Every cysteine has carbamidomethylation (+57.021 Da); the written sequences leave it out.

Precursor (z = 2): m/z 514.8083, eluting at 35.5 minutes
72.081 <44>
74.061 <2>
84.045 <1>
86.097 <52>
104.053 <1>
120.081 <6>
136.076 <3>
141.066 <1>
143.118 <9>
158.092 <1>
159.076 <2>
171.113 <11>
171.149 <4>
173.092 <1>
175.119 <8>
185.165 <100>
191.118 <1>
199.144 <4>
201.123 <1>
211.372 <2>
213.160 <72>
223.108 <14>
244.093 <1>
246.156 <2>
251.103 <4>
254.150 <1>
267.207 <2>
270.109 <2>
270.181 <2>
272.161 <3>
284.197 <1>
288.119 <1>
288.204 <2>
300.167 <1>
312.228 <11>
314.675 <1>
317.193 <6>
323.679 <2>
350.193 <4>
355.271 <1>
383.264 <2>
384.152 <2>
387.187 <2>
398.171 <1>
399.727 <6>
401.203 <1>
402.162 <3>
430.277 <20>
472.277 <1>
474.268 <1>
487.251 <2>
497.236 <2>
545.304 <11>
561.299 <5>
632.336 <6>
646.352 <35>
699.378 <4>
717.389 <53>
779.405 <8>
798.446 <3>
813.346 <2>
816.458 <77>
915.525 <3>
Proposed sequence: LVVATDIAAR
Chance of being right: 99%
Modified residues: none | Precursor mass error: -0.5 ppm | Share of listed intensity explained: 88% | Bonds covered: 9 of 9 | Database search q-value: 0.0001 | Observed mass: 1027.602 Da
Ions assigned:
| m/z | ion |
|---|---|
| 72.081 | immonium V |
| 74.061 | immonium T |
| 86.097 | immonium L/I |
| 143.118 | int(VA-CO) |
| 158.092 | y1-NH3 |
| 171.113 | int(VA) |
| 171.149 | int(VV-CO) |
| 173.092 | int(AT) |
| 175.119 | y1 |
| 185.165 | a2 |
| 199.144 | int(VV) |
| 213.160 | b2 |
| 246.156 | y2 |
| 254.150 | int(VAT-H2O) |
| 270.109 | int(ATD-H2O) |
| 270.181 | int(VVA) |
| 272.161 | int(VAT) |
| 288.119 | int(ATD) |
| 300.167 | y3-NH3 |
| 312.228 | b3 |
| 314.675 | y6-H2O^2 |
| 317.193 | y3 |
| 323.679 | y6^2 |
| 350.193 | y7-H2O^2 |
| 355.271 | a4 |
| 383.264 | b4 |
| 387.187 | int(VATD) |
| 399.727 | y8-H2O^2 |
| 401.203 | int(ATDI) |
| 430.277 | y4 |
| 545.304 | y5 |
| 646.352 | y6 |
| 699.378 | y7-H2O |
| 717.389 | y7 |
| 798.446 | y8-H2O |
| 816.458 | y8 |
| 915.525 | y9 |
Apparently also in the isolation window: SYFASGELR, 2+, precursor 515.25. Ions: b2 251.103, y2 288.204, b3 398.171, y4 474.268, y5 561.299, y6 632.336, y7 779.405

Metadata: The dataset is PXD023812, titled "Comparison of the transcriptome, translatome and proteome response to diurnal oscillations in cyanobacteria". Taxon: Synechocystis sp. PCC 6803 substr. GT-I. Conditions of this sample: strain: PCC 6803 substrain GT-I; material: cells; medium: BG-11; setting: turbidostat photobioreactor, artificial day-night light regime, 7% CO2. The digest was prepared with trypsin. Note that the data were acquired on Q Exactive HF with HCD fragmentation.